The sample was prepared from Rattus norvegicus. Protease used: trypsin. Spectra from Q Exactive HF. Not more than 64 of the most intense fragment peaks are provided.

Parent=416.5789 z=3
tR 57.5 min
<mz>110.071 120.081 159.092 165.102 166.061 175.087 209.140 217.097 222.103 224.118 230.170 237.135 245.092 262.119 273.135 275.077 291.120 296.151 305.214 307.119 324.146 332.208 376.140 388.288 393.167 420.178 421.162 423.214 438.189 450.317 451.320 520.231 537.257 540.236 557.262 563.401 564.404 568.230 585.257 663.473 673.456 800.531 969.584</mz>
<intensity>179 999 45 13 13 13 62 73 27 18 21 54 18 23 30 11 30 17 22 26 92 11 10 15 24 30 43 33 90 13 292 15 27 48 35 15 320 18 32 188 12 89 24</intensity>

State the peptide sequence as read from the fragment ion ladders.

Precursor at m/z 416.5789 and 3+, hence neutral mass 1246.715 Da.

y-ion ladder, read starting at the C-terminus, from H2O plus a proton (19.018):
y1 451.320: +432.302 = K(+304.21)
y2 564.404: +113.084 = L/I
y3 663.473: +99.069 = V
y4 800.531: +137.058 = H
From the last y ion to the whole peptide (MH+): 447.19 = an unassigned stretch

b ions in order from the N-terminus, measured from a proton (1.007):
b2 262.119: +261.112 = a gap (could be F + N, in either order)
b4 585.257: +323.138 = a gap (could be H + W, in either order)
Interval from the last b ion to the full peptide (MH+ less H2O): 644.45 = an unassigned stretch

The complement of y 800.531 lies 186.08 from b 262.119: W

That gives [261.112 Da]WHVLK[TMTpro]; these steps do not settle the rest. Any L could be I.

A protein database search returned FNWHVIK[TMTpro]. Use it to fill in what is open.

Gap 261.112 -> FN (261.111)
Peptide mass: 1246.715 Da (calculated).

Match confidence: 0.99
Peak identities: 451.32 (y(1)), 564.40 (y(2)), 663.47 (y(3)), 800.53 (y(4)), 262.12 (b(2)), 585.26 (b(4)), 969.58 (y(5)-NH3), 245.09 (b(2)-NH3), 568.23 (b(4)-NH3), 557.26 (a(4)), 209.14 (int. HV-CO), 237.14 (int. HV), 296.15 (int. WH-CO), 324.15 (int. WH), 423.21 (int. WHV), 438.19 (int. NWH), 537.26 (int. NWHV), 110.07 (imm(H)), 120.08 (imm(F)), 159.09 (imm(W)), 305.21 (cleaved tag)